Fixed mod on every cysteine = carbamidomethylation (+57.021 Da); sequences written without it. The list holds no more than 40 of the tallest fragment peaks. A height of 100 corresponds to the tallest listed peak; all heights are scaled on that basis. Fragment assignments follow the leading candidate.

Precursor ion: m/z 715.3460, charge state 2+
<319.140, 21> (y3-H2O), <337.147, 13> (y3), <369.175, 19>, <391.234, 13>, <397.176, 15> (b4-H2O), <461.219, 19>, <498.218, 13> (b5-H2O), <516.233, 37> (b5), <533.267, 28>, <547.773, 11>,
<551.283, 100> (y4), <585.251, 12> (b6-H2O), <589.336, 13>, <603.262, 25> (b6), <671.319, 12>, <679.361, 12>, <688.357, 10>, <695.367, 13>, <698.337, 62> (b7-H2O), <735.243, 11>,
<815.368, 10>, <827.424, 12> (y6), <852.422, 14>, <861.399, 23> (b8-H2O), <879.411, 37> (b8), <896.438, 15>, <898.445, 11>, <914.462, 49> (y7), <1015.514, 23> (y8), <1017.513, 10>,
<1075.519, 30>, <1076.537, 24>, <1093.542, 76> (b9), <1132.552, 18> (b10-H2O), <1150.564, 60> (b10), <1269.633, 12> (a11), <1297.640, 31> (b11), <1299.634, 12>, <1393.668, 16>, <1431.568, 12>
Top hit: EEGVTSLYK[+86.0368]GFN - 90%
Chemical formula: C64H96N14O23 | Mass error: +0.1 ppm | Cleavages seen: 7 of 11 | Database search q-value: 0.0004 | Species: Mus musculus | Measured neutral mass: 1428.677 Da | Termini: one end was not made by the enzyme

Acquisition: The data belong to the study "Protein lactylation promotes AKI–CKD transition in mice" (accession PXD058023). Taxonomy: Mus musculus. Sample conditions: material: kidney. Proteins were cut into peptides with trypsin. The mass spectrometer was timsTOF Pro. Where isotope peaks gave a fragment's charge, it was converted to its singly charged m/z.